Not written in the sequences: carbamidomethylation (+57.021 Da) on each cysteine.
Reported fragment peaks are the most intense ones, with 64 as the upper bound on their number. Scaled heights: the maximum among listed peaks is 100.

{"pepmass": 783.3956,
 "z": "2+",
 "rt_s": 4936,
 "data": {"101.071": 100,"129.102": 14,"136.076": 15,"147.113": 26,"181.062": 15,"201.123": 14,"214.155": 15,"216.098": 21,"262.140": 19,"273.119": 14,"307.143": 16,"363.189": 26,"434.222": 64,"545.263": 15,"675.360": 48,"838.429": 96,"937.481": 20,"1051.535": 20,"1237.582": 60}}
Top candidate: LSQGENVYLQATDK
How sure: 0.99
Lower-ranked matches: none
Mods: none; Molecular formula: C67H108N18O25; Monoisotopic mass: 1564.7733 Da; Intensity explained: 93%; Bonds covered: 10 of 13; Observed mass: 1564.777 Da
Peak assignments: 101.071 (imm(Q)); 129.102 (y1-H2O); 136.076 (imm(Y)); 147.113 (y1); 201.123 (b2); 216.098 (int(SQ)); 262.140 (y2); 273.119 (int(SQG)); 363.189 (y3); 434.222 (y4); 545.263 (y5-NH3); 675.360 (y6); 838.429 (y7); 937.481 (y8); 1051.535 (y9); 1237.582 (y11)

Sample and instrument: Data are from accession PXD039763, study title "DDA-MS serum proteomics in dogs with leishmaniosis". This one is from Canis lupus familiaris. The sample: material: serum; extract: SCX elution 100 mM NH4HCO3. Digestion of the proteins employed trypsin. MS/MS acquired on Q Exactive.